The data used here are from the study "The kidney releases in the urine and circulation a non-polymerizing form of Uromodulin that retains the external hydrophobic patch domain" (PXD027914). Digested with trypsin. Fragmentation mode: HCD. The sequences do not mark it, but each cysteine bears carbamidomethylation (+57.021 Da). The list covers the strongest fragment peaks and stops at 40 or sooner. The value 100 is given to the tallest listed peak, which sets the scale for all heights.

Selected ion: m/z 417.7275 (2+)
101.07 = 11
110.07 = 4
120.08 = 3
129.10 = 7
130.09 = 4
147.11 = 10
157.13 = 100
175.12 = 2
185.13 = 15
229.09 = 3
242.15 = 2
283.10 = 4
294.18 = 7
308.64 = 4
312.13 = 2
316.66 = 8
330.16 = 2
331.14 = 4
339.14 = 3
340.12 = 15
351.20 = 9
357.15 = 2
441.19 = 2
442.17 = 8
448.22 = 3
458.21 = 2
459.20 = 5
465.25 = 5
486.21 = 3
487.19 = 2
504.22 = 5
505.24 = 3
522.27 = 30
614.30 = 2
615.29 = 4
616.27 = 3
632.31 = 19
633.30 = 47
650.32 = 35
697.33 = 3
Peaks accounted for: a2 = 157.13, y6-NH3 = 633.30, y6 = 650.32, y5 = 522.27, b2 = 185.13, Imm-Q = 101.07, y1 = 147.11, y3 = 351.20, y1-H2O = 129.10, y2 = 294.18, y4 = 465.25, y1-NH3 = 130.09, Imm-F = 120.08, y4-NH3 = 448.22, y5-NH3 = 505.24, internal GNG = 229.09, internal QGNG = 357.15, internal IQ = 242.15
Proposed peptide: AIQGNGFK
Estimated confidence: 0.99
Mods: none | Molecular formula: C37H59N11O11 | Intensity explained: 73% | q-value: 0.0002 | Precursor neutral mass: 833.440 Da